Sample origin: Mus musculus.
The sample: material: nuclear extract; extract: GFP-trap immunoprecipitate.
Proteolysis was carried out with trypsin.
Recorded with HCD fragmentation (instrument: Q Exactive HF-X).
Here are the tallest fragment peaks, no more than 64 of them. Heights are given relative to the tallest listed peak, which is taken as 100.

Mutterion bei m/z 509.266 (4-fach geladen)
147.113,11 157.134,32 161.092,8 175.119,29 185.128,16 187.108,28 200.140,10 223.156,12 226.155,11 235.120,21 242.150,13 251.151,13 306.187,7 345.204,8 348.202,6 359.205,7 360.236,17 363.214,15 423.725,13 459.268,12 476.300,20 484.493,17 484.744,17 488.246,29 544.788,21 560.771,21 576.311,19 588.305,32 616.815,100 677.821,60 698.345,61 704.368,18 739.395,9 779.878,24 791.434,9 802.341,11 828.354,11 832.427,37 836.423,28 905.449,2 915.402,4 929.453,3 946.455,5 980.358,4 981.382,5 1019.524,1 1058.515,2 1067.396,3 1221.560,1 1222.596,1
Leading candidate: KPHIYYGSLEEKERER - 0.99
Molecular formula: C90H140N26O28
Calculated monoisotopic mass: 2033.0330 Da
Backbone bonds with an ion: 11 of 15
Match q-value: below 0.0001
Organism: Mus musculus
Observed mass: 2033.035 Da
Order taken from the database: K1-P2, K12-E15
Ions assigned:
616.815,y(10)^2
698.345,y(11)^2
588.305,y(9)^2
175.119,y(1)
488.246,y(7)^2
836.423,y(13)^2
779.878,y(12)^2
544.788,y(8)^2
235.120,int. PH
476.300,b(4)
363.214,b(3)
251.151,int. HI
423.725,y(6)^2
223.156,int. HI-28
459.268,b(4)-17
226.155,b(2)
345.204,b(3)-18
359.205,y(5)^2
348.202,int. PHI
929.453,b(8)-17